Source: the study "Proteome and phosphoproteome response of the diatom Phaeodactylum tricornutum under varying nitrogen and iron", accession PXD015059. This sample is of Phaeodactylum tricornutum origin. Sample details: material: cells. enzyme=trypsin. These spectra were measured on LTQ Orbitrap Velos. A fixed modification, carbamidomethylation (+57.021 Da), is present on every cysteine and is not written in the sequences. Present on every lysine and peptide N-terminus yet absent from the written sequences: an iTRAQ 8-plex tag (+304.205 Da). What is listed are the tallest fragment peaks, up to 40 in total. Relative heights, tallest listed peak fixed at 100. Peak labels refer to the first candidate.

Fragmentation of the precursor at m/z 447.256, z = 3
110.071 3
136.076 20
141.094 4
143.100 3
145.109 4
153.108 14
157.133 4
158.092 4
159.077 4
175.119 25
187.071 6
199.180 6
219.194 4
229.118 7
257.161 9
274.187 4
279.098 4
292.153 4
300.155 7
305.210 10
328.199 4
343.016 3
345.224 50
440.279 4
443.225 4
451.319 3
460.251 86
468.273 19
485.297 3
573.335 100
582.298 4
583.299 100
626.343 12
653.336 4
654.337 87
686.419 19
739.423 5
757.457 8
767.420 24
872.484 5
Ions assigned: 175.119 y(1) +R; 274.187 y(2) +V; 345.224 y(3) +A; 460.251 y(4) +D; 573.335 y(5) +L; 686.419 y(6) +L; 757.457 y(7) +A; 872.484 y(8) +D; 468.273 b(1) +Y; 583.299 b(2) +D; 654.337 b(3) +A; 767.420 b(4) +L; 158.092 y(1)-NH3; 257.161 y(2)-NH3; 328.199 y(3)-NH3; 443.225 y(4)-NH3; 440.279 a(1); 626.343 a(3); 739.423 a(4); 159.077 int. DA-CO; 187.071 int. DA; 229.118 int. LD; 300.155 int. DAL; 136.076 Imm-Y; 305.210 cleaved tag
Leading candidate: YDALLDAVR
Confidence in the match: 99%
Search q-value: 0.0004
From protein: Methionine aminopeptidase (PTTT1_LOCUS1170, A0A8J9T464)
Protein positions: 160-168
Species: Phaeodactylum tricornutum
Measured neutral mass: 1338.746 Da
Order not fixed by the main ion series: none